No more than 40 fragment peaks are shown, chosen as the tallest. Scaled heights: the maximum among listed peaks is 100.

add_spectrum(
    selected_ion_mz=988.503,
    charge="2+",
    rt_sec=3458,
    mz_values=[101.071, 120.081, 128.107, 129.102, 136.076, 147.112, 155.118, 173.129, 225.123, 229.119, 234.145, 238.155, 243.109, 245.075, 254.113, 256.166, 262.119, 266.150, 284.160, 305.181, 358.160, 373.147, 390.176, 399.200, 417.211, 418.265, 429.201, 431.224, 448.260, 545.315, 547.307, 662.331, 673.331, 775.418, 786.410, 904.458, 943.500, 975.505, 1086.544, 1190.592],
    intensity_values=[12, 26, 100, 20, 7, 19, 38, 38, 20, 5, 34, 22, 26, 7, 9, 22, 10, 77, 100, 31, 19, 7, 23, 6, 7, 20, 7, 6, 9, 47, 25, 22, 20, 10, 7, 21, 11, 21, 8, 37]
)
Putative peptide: [+42.0106]-LQFNQLSQAELDELASK - near certain, 99%
Chemical formula: C86H138N22O31
Calculated monoisotopic mass: 1974.9898 Da
Matched intensity: 76%
Bonds covered: 13 of 16
Protein match: EF-hand domain-containing protein 1 (EFHC1, Q5JVL4)
Position in protein: 52-68
Species: Homo sapiens
Matched peaks: 101.071 Imm-Q | 120.081 Imm-F | 128.107 a1 | 129.102 y1-18 | 147.112 y1 | 229.119 int LD | 234.145 y2 | 243.109 int NQ | 245.075 int DE | 256.166 a2 | 262.119 int FN | 266.150 b2-18 | 284.160 b2 | 305.181 y3 | 358.160 int ELD | 390.176 int QFN | 418.265 y4 | 431.224 b3 | 547.307 y5 | 662.331 y6 | 673.331 b5 | 775.418 y7 | 786.410 b6 | 904.458 y8 | 975.505 y9 | 1086.544 y10-17 | 1190.592 y11

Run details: Organism(s): Homo sapiens. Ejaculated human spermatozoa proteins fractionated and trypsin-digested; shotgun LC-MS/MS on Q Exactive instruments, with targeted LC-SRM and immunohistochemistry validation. Sample conditions: material: ejaculated spermatozoa. The digesting enzyme was trypsin. Ion dissociation was performed by HCD.